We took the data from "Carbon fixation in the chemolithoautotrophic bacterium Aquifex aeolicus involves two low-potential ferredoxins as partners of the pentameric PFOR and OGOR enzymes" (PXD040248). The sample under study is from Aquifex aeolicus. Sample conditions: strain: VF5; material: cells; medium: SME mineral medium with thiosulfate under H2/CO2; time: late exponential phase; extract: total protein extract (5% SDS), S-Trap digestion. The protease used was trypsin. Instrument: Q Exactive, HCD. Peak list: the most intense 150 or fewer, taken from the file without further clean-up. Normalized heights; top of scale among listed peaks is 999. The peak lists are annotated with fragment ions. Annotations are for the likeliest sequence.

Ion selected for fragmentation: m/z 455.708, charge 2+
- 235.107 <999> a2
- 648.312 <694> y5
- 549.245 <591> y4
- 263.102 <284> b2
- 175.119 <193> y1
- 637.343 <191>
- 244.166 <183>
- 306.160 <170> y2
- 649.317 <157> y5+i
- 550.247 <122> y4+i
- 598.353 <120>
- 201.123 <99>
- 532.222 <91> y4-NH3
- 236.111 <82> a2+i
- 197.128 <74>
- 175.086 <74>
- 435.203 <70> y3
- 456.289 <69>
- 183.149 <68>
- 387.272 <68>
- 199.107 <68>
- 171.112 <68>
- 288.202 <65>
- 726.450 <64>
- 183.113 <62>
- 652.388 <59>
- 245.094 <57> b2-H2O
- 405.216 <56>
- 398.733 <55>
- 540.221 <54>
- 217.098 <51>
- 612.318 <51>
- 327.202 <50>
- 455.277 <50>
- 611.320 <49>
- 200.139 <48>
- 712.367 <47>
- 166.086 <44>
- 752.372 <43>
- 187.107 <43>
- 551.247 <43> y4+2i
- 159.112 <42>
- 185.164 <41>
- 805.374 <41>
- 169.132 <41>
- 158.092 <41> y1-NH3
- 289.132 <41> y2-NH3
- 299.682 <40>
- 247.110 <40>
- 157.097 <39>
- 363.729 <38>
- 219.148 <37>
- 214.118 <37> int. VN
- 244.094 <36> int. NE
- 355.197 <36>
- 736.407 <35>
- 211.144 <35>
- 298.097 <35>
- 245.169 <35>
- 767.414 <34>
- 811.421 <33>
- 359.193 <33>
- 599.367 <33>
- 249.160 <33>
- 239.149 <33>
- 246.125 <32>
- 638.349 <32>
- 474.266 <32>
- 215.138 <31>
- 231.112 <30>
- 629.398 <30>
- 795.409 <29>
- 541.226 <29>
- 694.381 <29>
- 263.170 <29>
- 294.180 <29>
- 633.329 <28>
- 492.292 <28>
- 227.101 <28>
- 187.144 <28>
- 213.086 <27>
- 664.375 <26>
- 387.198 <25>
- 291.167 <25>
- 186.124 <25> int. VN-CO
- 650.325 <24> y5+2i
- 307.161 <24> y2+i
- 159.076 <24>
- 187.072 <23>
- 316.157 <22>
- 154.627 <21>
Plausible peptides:
1. DFVNEMR (high)
Formula: C38H59N11O13S | Matched intensity: 53% | Backbone bonds with an ion: 5 of 6 | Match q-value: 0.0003 | Measured neutral mass: 909.401 Da | Order taken from the database: D1-F2